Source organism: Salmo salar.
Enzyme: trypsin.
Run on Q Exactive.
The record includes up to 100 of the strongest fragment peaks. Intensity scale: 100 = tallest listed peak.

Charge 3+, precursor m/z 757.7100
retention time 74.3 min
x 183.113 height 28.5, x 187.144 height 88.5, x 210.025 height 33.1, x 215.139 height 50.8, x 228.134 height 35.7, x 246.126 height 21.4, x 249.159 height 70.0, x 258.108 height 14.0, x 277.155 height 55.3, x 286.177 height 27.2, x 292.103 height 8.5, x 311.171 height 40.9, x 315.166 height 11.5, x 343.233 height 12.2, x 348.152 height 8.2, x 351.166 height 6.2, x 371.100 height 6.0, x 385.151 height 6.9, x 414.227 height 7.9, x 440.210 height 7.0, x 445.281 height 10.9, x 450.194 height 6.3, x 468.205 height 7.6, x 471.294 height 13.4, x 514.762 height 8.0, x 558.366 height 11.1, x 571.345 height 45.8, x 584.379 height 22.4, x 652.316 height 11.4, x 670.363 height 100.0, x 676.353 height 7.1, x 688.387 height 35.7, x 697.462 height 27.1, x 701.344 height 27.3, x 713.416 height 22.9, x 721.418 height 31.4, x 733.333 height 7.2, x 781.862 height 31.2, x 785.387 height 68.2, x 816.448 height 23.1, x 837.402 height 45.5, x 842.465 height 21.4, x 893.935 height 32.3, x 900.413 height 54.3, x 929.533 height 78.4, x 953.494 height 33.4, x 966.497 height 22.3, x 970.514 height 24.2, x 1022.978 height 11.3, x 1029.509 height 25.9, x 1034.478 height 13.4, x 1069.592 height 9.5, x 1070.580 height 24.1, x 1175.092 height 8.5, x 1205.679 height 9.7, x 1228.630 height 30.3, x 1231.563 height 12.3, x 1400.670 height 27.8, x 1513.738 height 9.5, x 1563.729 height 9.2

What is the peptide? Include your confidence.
{"LNGAEIC(cam)IGDSLKDN(deam)GINNPR": 0.98}

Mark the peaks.
228.13 -> b2; 258.11 -> int(GAE); 468.21 -> b5-NH3; 514.76 -> y9++; 670.36 -> y6; 785.39 -> y7; 837.40 -> y15++; 893.94 -> y16++; 900.41 -> y8; 1228.63 -> y11; 1400.67 -> y13; 1513.74 -> y14

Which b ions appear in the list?
b2.

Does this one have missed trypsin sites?
Uncut after K13; total 1.

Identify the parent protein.
Uncharacterized protein isoform X1 (LOC106581121, A0A1S3NSH8), residues 254 to 274.